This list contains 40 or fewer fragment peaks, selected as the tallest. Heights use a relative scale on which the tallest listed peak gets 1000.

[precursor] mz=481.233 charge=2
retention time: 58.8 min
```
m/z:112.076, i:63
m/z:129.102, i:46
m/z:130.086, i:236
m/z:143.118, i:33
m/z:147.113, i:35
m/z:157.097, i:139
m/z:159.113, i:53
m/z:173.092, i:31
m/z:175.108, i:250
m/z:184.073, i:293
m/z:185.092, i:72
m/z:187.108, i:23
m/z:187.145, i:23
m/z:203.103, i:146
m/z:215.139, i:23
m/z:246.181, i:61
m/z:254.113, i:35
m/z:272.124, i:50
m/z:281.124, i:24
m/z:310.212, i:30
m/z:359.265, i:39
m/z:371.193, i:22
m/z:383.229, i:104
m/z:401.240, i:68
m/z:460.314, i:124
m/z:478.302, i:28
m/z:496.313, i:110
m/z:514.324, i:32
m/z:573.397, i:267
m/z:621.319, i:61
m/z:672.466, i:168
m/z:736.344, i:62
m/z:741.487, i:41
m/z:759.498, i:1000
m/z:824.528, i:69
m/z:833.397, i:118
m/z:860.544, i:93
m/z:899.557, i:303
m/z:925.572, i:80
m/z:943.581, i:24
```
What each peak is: 621.319 -> y5; 736.344 -> y6; 833.397 -> y7
Best match: GAPDMAFPR, 90%
Modified residues: none | Molecular formula: C42H64N12O12S | Monoisotopic mass: 960.4487 Da | Backbone bonds with an ion: 3 of 8 | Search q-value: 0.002 | Protein match: Cytochrome c oxidase subunit 1 (MT-CO1, P00395) | Location: 88-96 | Residues the ladder does not order: G1-A2, M5-R9
Another precursor seems to contribute: TTSVITIVK [z=2] - 147.113 -> y1; 203.103 -> b2; 246.181 -> y2; 359.265 -> y3; 460.314 -> y4; 573.397 -> y5; 672.466 -> y6; 759.498 -> y7; 860.544 -> y8

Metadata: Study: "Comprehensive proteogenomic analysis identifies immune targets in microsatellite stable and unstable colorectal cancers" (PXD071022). The sample material stems from Homo sapiens. The sample: material: primary tumor tissue (colon); clinical group: colorectal adenocarcinoma; extract: HLA class I peptides (W6/32 immunoprecipitation). The spectra come from peptides that were not subjected to protease digestion. Instrument for these spectra: Orbitrap Ascend.